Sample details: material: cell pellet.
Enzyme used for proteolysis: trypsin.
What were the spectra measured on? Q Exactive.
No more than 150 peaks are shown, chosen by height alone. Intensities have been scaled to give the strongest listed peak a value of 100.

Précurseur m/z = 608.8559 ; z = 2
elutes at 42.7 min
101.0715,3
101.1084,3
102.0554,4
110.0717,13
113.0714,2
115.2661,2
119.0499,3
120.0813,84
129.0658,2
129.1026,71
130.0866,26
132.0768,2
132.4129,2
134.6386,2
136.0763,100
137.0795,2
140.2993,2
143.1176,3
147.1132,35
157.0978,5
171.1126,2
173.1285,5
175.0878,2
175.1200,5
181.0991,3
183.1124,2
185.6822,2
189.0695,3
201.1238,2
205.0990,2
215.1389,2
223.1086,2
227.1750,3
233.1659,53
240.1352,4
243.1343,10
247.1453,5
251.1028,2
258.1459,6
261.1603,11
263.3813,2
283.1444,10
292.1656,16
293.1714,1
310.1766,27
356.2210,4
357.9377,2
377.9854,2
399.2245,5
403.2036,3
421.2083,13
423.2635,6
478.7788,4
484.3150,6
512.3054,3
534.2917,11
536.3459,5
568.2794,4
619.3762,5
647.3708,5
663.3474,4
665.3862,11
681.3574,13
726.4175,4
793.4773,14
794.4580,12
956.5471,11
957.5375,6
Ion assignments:
y(1) +K 147.1132
y(2) +Y 310.1766
y(3) +I 423.2635
y(4) +I 536.3459
y(5) +E 665.3862
y(6) +K 793.4773
y(7) +Y 956.5471
y(7)++ 478.7788
b(2) +IF 261.1603
b(5) +YKE 681.3574
b(6) +I 794.4580
y(1)-H2O 129.1026
y(1)-NH3 130.0866
y(2)-H2O 292.1656
y(5)-H2O 647.3708
b(5)-H2O 663.3474
a(2) 233.1659
internal EI-CO 215.1389
internal II 227.1750
internal KE-H2O 240.1352
internal EI 243.1343
internal KE 258.1459
internal EII 356.2210
internal YKE 421.2083
internal KEII 484.3150
internal YKEI 534.2917
internal FYKE 568.2794
immonium K 101.1084
immonium E 102.0554
immonium F 120.0813
immonium Y 136.0763
immonium Y isotope 137.0795
y(2)-H2O isotope 293.1714
Candidate: IFYKEIIYK
Est. probability: 99%
Mods: none; Theoretical neutral mass: 1215.6903 Da; Error: +5.7 ppm; Share of listed intensity explained: 83%; From protein: Lipoprotein (TPHV1_20210, A0A0B7GT70); Protein positions: 141-149; Neutral mass: 1215.697 Da